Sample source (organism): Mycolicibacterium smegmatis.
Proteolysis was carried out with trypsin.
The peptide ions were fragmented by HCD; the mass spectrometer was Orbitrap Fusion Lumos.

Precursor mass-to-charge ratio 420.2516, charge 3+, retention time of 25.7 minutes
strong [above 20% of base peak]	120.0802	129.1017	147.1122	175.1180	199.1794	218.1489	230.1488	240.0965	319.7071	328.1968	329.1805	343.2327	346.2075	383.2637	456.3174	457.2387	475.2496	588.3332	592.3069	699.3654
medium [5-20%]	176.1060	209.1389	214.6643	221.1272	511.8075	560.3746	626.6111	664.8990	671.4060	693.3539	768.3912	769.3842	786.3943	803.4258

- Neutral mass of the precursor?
  Multiplying (m/z − 1.00728) by 3 gives a neutral mass of 1257.733 Da.

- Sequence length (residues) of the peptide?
  The peptide is 11 residues long.

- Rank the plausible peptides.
  TKLLSQLEQAK [almost certain]

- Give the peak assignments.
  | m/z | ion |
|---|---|
| 147.11 | y1+ |
| 218.15 | y2+ |
| 346.21 | y3+ |
| 475.25 | y4+ |
| 588.33 | y5+ |
| 803.43 | y7+ |
| 230.15 | b2+ |
| 343.23 | b3+ |
| 456.32 | b4+ |
| 671.41 | b6+ |
| 129.10 | y1-H2O+ |
| 328.20 | y3-H2O+ |
| 329.18 | y3-NH3+ |
| 457.24 | y4-H2O+ |
| 699.37 | y6-NH3+ |
| 786.39 | y7-NH3+ |

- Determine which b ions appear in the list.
  b2, b3, b4 and b6.

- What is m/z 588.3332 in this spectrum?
  That's y5+ at m/z 588.3332, in other words the last 5 residues (LEQAK), charge 1+.

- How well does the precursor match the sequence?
  The error is +2.9 ppm, given a calculated m/z of 420.2504.